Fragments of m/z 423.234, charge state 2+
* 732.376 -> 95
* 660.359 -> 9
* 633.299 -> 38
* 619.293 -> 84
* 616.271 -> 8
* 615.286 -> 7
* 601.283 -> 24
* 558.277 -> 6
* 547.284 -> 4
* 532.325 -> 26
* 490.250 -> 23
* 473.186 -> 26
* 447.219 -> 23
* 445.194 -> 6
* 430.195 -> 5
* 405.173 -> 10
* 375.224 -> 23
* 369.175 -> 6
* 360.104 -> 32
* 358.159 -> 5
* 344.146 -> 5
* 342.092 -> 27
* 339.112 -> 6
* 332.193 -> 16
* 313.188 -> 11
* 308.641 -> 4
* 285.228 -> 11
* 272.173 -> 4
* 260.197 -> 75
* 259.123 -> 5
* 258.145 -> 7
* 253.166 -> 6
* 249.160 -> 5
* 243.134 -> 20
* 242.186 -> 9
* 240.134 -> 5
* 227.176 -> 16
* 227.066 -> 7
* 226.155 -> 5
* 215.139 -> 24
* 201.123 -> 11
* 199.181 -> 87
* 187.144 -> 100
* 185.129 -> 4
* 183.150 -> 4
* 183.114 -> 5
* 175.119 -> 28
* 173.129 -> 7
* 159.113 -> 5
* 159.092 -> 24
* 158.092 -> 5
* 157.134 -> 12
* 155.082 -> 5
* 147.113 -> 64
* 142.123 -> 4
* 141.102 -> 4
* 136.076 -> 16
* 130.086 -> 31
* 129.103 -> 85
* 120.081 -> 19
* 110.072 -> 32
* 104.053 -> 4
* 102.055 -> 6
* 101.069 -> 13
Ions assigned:
147.113 y1
260.197 y2
375.224 y3
490.250 y4
619.293 y5
732.376 y6
227.176 b2
129.103 y1-18
130.086 y1-17
242.186 y2-18
601.283 y5-18
199.181 a2
215.139 internal LE-28
243.134 internal LE
342.092 internal EDD-18
344.146 internal DDL
358.159 internal LED
360.104 internal EDD
473.186 internal LEDD
102.055 imm(E)
Possible identities: {"ILEDDLK": "confident"}
Molecular formula: C37H64N8O14
Share of listed intensity explained: 58%
Bond coverage: 6 of 6
Source protein: ATP-binding cassette sub-family E member 1 (Abce1, P61222)
Residues: 159-165
Protein's organism: Mus musculus
Precursor neutral mass: 844.453 Da
Order not fixed by the main ion series: none

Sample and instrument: The sample material stems from Mus musculus. Enzyme used for proteolysis: trypsin. The measurements were made on Q Exactive HF.